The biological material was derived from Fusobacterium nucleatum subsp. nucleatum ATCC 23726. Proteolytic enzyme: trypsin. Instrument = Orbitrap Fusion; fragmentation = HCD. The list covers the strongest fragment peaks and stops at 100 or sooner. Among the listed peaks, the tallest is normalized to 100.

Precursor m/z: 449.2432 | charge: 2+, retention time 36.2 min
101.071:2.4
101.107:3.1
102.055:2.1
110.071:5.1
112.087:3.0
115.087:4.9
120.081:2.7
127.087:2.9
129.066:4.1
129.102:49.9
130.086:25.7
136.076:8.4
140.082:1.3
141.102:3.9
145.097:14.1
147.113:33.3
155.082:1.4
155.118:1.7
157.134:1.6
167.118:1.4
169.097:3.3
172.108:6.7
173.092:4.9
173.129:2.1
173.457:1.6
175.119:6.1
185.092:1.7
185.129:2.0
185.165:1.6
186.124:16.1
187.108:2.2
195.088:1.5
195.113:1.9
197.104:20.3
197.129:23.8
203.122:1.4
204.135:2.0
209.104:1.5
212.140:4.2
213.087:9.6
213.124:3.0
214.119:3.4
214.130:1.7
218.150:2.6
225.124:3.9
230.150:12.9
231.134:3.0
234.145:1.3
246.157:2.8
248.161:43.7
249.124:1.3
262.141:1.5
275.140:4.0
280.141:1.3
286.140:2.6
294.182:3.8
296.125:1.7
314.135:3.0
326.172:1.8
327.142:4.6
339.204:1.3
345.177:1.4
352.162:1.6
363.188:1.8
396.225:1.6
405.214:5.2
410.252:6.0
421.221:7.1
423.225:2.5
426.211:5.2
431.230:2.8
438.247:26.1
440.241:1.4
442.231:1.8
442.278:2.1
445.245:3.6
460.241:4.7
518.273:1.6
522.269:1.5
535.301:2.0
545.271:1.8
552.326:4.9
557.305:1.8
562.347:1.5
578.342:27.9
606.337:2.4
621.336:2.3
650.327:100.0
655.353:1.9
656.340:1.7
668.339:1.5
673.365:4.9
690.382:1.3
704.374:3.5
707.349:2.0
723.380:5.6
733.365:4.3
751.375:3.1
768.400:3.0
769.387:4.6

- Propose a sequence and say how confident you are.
  [Gln->pyro-Glu]-QIGRPDTK (0.99)

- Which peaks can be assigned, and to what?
  101.071 (immonium Q) | 101.107 (immonium K) | 112.087 (immonium R-NH3) | 129.102 (y1-H2O) | 130.086 (y1-NH3) | 147.113 (y1) | 185.092 (PD-CO internal) | 197.129 (a2) | 213.087 (PD internal) | 214.130 (GR internal) | 225.124 (b2) | 230.150 (y2-H2O) | 231.134 (y2-NH3) | 248.161 (y2) | 296.125 (PDT-H2O internal) | 314.135 (PDT internal) | 345.177 (y3-H2O) | 363.188 (y3) | 410.252 (a4) | 421.221 (b4-NH3) | 426.211 (GRPD internal) | 438.247 (b4) | 440.241 (precursor-H2O²⁺) | 442.231 (y4-H2O) | 460.241 (y4) | 518.273 (b5-NH3) | 535.301 (b5) | 650.327 (b6) | 655.353 (y6-H2O) | 656.340 (y6-NH3) | 673.365 (y6) | 723.380 (a7) | 733.365 (b7-H2O) | 751.375 (b7)